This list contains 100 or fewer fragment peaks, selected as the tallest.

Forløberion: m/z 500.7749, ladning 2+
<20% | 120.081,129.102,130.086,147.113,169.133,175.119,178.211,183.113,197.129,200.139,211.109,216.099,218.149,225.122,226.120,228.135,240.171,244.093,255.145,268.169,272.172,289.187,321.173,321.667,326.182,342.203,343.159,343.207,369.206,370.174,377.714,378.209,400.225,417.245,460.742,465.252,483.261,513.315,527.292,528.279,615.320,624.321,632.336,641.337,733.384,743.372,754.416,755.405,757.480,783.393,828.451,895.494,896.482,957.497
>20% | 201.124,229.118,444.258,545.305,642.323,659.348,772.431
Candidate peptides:
1. DLLNTTAPR, very strong, 99%
Calculated monoisotopic mass: 999.5349 Da
Source protein: Probable glutamine--tRNA ligase (LOC113508384, A0A7E5X451)
Protein positions: 566-574
Organism: Trichoplusia ni
Observed mass: 999.535 Da
Matched peaks:
y(6) 659.348
a(2) 201.124
y(7) 772.431
b(2) 229.118
y(5) 545.305
y(4) 444.258
y(6)-NH3 642.323
y(7)-NH3 755.405
y(6)-H2O 641.337
y(3) 343.207
y(2) 272.172
y(2)-NH3 255.145
int(LN) 228.135
y(6)-H2O(2+) 321.173
y(1) 175.119
y(7)-H2O 754.416
b(3) 342.203
y(7)-H2O(2+) 377.714
int(NT) 216.099
y(5)-H2O 527.292
y(7)-NH3(2+) 378.209
y(6)-NH3(2+) 321.667
y(3)-NH3 326.182
b(2)-H2O 211.109
y(5)-NH3 528.279
int(LN-CO) 200.139

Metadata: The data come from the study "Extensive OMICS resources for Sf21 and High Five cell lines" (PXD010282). Species in the dataset: Spodoptera frugiperda and Trichoplusia ni. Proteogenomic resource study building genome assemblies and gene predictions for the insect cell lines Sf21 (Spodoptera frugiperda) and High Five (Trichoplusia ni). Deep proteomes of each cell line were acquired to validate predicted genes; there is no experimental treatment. Conditions of this sample: strain: High Five; material: cells; extract: tryptic peptides, high pH reversed-phase prefractionated; method: MaxQuant Andromeda peak list, HCD FTMS. The protease used was trypsin. Where isotope peaks gave a fragment's charge, it was converted to its singly charged m/z.